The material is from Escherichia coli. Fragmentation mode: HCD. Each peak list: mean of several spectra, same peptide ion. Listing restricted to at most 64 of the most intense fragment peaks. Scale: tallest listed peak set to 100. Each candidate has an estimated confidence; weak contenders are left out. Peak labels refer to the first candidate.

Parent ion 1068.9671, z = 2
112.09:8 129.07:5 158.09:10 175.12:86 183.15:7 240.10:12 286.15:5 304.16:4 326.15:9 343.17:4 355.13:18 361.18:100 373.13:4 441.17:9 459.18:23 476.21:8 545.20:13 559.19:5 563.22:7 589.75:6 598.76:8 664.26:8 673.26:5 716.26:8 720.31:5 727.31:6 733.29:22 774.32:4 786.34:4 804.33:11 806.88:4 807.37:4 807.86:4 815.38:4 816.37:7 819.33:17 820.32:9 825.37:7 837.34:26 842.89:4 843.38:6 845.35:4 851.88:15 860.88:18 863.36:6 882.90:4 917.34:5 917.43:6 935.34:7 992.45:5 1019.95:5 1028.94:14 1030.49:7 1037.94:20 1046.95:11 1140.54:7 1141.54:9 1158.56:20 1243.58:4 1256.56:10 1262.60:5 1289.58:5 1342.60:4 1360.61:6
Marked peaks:
y3+ 361.18
y1+ 175.12
y4-NH3+ 459.18
y6+ 733.29
y10+ 1158.56
b3-H2O+ 355.13
b2-H2O+ 240.10
y7+ 804.33
y1-NH3+ 158.09
y10-NH3+ 1141.54
immonium R-NH3 112.09
y6-NH3+ 716.26
y4+ 476.21
PITAD[Cation:K]Q internal 664.26
y9+ 1030.49
y10-H2O+ 1140.54
y2-H2O+ 286.15
PC[Carbamidomethyl]DGE internal 559.19
b3+ 373.13
y3-H2O+ 343.17
y2+ 304.16
y16++ 882.90
Likeliest peptide: EQDAPITADQLLAPC[Carbamidomethyl]DGER plus a potassium ion in place of a proton (+37.956 Da), site not determined
ID confidence: very strong
Alternatives: none found